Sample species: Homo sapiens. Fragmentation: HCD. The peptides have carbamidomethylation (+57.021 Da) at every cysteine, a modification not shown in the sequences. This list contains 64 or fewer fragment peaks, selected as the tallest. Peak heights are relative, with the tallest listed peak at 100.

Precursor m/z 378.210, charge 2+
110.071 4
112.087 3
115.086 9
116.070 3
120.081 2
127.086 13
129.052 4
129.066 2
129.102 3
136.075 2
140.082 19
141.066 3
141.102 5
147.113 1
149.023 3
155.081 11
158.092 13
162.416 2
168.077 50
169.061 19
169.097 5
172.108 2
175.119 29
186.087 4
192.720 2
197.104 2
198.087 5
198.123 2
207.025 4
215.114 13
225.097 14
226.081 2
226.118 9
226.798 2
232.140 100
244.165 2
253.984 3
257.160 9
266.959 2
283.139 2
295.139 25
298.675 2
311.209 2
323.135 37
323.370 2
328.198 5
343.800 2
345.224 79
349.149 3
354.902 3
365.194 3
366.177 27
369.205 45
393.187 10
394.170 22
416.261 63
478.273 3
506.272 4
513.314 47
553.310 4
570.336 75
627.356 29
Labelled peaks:
175.119 y1
232.140 y2
345.224 y3
416.261 y4
513.314 y5
257.160 y5^2
570.336 y6
627.356 y7
186.087 b2
328.198 y3-17
553.310 y6-17
168.077 b2-18
169.061 b2-17
225.097 b3-18
226.081 b3-17
323.135 b4-17
393.187 b5-18
394.170 b5-17
506.272 b6-18
158.092 a2
215.114 a3
369.205 p-18^2
127.086 int GP-28
141.102 int PA-28
155.081 int GP
169.097 int PA
226.118 int GPA
283.139 int GGPA
112.087 immonium R-17
Sequence: QGGPALGR
Reliability: almost certain, 99%
Modified residues: none
Matched intensity: 82%
Taxon: Homo sapiens
Neutral mass: 754.405 Da
Order taken from the database: none